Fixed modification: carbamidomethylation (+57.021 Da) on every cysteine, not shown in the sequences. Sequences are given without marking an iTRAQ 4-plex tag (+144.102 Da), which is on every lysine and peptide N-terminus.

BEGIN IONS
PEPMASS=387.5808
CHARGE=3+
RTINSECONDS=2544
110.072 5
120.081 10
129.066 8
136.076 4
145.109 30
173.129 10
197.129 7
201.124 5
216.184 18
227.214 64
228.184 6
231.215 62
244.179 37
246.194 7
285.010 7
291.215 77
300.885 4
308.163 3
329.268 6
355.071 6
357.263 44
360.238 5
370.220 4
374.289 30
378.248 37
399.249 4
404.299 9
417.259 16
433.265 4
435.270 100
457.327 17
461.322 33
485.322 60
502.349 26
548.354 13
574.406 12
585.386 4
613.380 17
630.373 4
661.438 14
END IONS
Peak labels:
291.215 y1
378.248 y2
435.270 y3
548.354 y4
244.179 b1
357.263 b2
485.322 b3
613.380 b4
360.238 y2-H2O
417.259 y3-H2O
216.184 a1
329.268 a2
457.327 a3
585.386 a4
145.109 intact tag
First choice: VLQQLGSK
Match probability: 99%
Molecular formula: C46[13C]6H93N13[15N]2O14; Intensity explained: 58%; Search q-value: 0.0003; Species: Neisseria gonorrhoeae

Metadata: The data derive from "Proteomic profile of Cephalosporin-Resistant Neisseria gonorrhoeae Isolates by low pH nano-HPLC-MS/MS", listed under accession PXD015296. Species: Neisseria gonorrhoeae. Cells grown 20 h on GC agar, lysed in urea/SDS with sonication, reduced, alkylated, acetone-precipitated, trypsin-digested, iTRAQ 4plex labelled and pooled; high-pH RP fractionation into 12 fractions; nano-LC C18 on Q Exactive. The digesting enzyme was trypsin. MS used: Q Exactive.